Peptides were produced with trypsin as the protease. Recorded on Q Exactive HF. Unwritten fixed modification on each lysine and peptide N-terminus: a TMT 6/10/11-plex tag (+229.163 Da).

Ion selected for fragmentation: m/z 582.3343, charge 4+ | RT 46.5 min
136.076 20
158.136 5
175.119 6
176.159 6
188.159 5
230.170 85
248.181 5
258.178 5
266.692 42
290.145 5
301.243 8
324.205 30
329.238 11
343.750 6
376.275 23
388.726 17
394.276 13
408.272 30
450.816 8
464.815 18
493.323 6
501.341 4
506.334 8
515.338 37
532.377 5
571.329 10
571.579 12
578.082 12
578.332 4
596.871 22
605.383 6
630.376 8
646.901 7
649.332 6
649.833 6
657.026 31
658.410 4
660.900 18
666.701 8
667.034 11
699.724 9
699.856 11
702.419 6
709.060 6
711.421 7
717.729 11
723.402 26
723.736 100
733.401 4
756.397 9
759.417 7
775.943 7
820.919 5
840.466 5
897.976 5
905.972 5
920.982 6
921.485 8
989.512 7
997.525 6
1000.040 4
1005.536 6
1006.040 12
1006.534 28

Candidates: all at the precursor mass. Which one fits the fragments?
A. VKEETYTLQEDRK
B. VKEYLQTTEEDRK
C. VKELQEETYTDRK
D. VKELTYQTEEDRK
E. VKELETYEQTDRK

D.

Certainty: 99%
Ion assignments: 230.170 [cleaved tag]; 266.692 [y2(2+)]; 515.338 [b5(2+)]; 408.272 [b3(2+)]; 324.205 [y3(2+)]; 1006.534 [y6]; 376.275 [y1]; 596.871 [b6(2+)]; 136.076 [immonium Y]; 464.815 [b4(2+)]; 660.900 [b7(2+)]; 388.726 [y4(2+)]; 578.082 [precursor-17(4+)]; 329.238 [b1]; 667.034 [y12(3+) isotope]; 699.856 [y9(2+)]; 756.397 [y10(2+)]; 506.334 [b5-18(2+)]; 666.701 [y12(3+)]; 630.376 [y3-17]; 301.243 [a1]; 989.512 [y6-17]; 775.943 [b9(2+)]; 759.417 [y4-17]; 711.421 [b8(2+)]; 649.833 [y8(2+) isotope]; 649.332 [y8(2+)]; 702.419 [b8-18(2+)]; 343.750 [b2(2+)]; 897.976 [b11(2+)]; 820.919 [y11(2+)]; 258.178 [y2-17(2+)]; 532.377 [y2]; 840.466 [b10(2+)]; 578.332 [precursor-17(4+) isotope]